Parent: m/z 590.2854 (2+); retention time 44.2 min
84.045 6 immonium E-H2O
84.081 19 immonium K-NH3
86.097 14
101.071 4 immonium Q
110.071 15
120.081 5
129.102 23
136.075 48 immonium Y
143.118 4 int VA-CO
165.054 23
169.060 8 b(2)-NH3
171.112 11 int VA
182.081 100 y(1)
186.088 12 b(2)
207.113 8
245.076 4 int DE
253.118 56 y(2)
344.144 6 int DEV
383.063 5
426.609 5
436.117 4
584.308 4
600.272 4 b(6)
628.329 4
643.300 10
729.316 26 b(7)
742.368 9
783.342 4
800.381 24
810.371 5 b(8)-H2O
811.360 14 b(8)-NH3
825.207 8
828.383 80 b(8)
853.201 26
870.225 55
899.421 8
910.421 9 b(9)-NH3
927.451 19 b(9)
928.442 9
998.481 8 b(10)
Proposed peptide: GQNGKDEVVAY - 99%
Molecular formula: C50H78N14O19 | Theoretical neutral mass: 1178.5568 Da | Matched intensity: 63% | From protein: Nuclear pore complex protein Nup88 (NUP88, Q99567) | Organism: Homo sapiens | Precursor neutral mass: 1178.556 Da | Order not shown by the fragments: G1-Q2, N3-D6

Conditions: Species sampled: Homo sapiens. Sample conditions: extract: MHC class I immunoprecipitated peptides. The samples were not digested with a protease. MS used: orbitrap.